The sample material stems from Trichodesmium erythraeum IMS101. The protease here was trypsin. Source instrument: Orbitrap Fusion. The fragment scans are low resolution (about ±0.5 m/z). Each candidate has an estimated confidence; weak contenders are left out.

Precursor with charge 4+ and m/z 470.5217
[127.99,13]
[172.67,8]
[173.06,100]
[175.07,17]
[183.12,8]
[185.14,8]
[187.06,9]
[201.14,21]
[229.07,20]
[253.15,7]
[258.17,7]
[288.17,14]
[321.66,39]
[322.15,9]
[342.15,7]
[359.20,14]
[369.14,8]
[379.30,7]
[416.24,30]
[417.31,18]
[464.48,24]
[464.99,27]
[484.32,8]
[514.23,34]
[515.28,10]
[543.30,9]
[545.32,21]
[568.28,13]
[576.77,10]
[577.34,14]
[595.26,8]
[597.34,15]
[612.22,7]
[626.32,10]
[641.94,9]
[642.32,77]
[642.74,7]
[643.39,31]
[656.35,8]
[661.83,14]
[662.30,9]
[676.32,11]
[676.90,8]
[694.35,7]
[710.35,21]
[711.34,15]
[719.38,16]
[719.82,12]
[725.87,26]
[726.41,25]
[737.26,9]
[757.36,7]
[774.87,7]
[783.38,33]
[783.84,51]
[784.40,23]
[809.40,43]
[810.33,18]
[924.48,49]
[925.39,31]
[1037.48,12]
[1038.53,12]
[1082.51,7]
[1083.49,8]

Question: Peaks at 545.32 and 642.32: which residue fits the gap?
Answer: They sit 97.00 apart, and that matches proline (P) (residue mass 97.05).

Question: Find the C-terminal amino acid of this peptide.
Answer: K (lysine).

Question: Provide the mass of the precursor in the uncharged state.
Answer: Neutral mass = 4 × (m/z − 1.00728) = 1878.058 Da.

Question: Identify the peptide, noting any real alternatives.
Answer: SILDVLRPVEDPELRK
How sure: 99%

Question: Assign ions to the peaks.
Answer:
a_2	173.06
b_2-H2O	183.12
b_2	201.14
y_6++	379.30
y_3	416.24
y_8-H2O++ or y_12+++	484.32
y_4	545.32
y_5	642.32
y_11++	676.32
y_12++	725.87
y_6	757.36
y_13++	783.84
y_9	1082.51

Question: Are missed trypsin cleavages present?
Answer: Total missed: 1 (after R15).